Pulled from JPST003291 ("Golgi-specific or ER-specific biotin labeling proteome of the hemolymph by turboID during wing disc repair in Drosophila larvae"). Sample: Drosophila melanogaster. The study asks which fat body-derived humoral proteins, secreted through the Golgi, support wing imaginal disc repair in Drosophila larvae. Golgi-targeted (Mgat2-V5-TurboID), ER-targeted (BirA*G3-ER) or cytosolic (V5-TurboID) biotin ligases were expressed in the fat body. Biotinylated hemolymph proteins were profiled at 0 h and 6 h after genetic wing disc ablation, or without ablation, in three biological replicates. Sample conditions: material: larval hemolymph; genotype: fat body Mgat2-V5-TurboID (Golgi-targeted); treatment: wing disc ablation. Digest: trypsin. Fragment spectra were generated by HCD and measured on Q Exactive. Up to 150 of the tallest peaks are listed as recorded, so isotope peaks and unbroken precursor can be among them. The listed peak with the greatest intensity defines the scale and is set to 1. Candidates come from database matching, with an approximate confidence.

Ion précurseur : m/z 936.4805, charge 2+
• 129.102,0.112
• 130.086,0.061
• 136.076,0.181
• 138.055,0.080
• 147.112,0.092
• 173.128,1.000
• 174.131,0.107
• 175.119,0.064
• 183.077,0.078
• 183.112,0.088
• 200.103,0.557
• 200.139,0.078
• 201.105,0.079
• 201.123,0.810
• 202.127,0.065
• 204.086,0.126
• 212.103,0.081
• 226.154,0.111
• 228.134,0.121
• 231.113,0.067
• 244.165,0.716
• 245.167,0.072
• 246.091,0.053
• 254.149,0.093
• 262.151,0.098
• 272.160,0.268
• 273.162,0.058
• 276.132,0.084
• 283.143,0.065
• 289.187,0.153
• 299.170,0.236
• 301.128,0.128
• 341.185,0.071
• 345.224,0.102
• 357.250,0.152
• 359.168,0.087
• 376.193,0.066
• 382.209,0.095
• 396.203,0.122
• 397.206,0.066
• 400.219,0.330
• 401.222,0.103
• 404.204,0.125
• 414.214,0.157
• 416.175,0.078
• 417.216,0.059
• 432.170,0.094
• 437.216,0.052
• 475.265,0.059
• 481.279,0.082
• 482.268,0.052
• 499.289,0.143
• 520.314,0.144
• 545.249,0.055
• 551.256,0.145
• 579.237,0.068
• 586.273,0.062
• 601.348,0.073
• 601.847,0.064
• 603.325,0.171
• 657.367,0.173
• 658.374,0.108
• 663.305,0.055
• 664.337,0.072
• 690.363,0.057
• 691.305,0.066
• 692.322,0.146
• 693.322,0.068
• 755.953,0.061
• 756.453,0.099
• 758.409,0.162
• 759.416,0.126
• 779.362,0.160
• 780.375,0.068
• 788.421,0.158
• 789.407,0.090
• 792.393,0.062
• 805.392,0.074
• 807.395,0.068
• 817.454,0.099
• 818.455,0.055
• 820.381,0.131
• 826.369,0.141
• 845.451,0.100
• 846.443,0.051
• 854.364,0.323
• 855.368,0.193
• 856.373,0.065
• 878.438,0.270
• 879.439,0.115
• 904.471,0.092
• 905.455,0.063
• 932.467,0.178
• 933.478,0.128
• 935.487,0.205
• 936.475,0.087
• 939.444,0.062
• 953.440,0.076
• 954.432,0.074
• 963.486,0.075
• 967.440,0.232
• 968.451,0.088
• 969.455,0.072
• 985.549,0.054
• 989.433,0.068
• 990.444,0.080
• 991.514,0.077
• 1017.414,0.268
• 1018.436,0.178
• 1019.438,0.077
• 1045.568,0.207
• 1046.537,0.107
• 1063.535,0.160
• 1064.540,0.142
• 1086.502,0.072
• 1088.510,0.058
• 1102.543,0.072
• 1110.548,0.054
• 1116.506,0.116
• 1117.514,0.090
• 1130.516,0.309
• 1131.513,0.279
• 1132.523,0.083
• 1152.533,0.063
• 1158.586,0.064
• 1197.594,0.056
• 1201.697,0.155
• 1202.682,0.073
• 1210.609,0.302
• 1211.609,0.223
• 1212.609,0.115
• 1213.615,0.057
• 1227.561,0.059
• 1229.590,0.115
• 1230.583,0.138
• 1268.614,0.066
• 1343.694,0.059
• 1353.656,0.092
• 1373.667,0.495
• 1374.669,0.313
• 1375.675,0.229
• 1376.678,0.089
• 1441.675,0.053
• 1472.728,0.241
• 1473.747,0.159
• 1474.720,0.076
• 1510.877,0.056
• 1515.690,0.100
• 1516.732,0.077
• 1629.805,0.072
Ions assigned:
ion	m/z
y1-H2O	129.102
y1-NH3	130.086
imm Y	136.076
y1	147.112
a2	173.128
a2 isotope	174.131
b2-H2O	183.112
b2	201.123
b2 isotope	202.127
y2-H2O	226.154
y2	244.165
y2 isotope	245.167
b3-H2O	254.149
b3	272.160
b3 isotope	273.162
internal-AQV	299.170
y3	357.250
b4-H2O	382.209
b4	400.219
b4 isotope	401.222
internal-HYL	414.214
internal-FMH	416.175
internal-MHY	432.170
b5-H2O	481.279
b5-NH3	482.268
b5	499.289
y4	520.314
internal-MHYL	545.249
internal-FMHY	579.237
y5	657.367
y5 isotope	658.374
y6	788.421
b7-NH3	792.393
parent 2+	936.475
y8	1063.535
y8 isotope	1064.540
y9	1210.609
y9 isotope	1211.609
y9 2nd isotope	1212.609
y9 3rd isotope	1213.615
y10	1373.667
y10 isotope	1374.669
y10 2nd isotope	1375.675
y10 3rd isotope	1376.678
y11	1472.728
b12	1515.690
First choice: SIAQVYFQFMHYLPK
Certainty: 99%
PTMs: none; Elemental formula: C91H130N20O21S; Theoretical neutral mass: 1870.9440 Da; Precursor mass error: +1.3 ppm; Explained intensity: 44%; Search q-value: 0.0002; Protein: Larval serum protein 1 beta chain (Lsp1beta, P11996); Residues: 491-505; Taxon: Drosophila melanogaster; Measured neutral mass: 1870.946 Da; Order taken from the database: S1-I2, Q8-F9